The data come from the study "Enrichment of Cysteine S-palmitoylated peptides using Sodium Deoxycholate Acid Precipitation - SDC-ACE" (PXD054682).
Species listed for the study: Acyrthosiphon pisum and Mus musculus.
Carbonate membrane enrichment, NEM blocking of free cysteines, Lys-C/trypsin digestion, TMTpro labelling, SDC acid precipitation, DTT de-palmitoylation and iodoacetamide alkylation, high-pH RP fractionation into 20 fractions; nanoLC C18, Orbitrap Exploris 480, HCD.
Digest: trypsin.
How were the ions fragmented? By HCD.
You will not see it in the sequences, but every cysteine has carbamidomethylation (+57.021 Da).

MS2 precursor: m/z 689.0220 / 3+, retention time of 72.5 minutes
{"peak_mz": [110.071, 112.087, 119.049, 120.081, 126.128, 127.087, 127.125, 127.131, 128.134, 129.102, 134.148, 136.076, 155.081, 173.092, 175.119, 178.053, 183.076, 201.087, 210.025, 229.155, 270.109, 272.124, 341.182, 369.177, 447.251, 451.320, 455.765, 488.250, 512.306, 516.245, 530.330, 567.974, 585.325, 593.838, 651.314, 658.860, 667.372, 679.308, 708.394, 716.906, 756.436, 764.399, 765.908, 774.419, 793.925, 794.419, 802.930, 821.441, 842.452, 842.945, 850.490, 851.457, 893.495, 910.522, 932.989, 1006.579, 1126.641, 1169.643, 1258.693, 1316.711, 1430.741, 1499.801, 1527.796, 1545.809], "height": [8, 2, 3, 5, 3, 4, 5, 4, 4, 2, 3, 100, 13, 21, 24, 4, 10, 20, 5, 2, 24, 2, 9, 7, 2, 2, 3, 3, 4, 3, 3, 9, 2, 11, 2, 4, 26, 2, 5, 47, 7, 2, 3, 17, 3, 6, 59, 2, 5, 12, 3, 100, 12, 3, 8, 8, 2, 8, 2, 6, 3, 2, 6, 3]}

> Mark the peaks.
110.071: Imm-H
112.087: Imm-R-NH3
120.081: Imm-F
127.087: internal PG-CO
136.076: Imm-Y
155.081: internal PG
173.092: a2+
175.119: y1+
183.076: b2-H2O+
201.087: b2+
270.109: internal PGD
272.124: internal GDV
369.177: internal PGDV
447.251: y7-NH3++
455.765: y7++
512.306: y8++
516.245: internal PGDVF
530.330: y4+
567.974: y14+++
585.325: y9-NH3++
593.838: y9++
658.860: y10-NH3++
667.372: y10++
679.308: internal PGDVFY
708.394: y11-NH3++
716.906: y11++
756.436: y6-NH3+
765.908: y12-NH3++
774.419: y12++
793.925: y13-H2O++
794.419: y13-NH3++
802.930: y13++
842.452: y14-H2O++
842.945: y14-NH3++
851.457: y14++
893.495: y7-NH3+
910.522: y7+
932.989: y15++
1006.579: y8-NH3+
1169.643: y9-NH3+
1316.711: y10-NH3+

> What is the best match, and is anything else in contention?
EAYPGDVFYLHSRLLER (confident)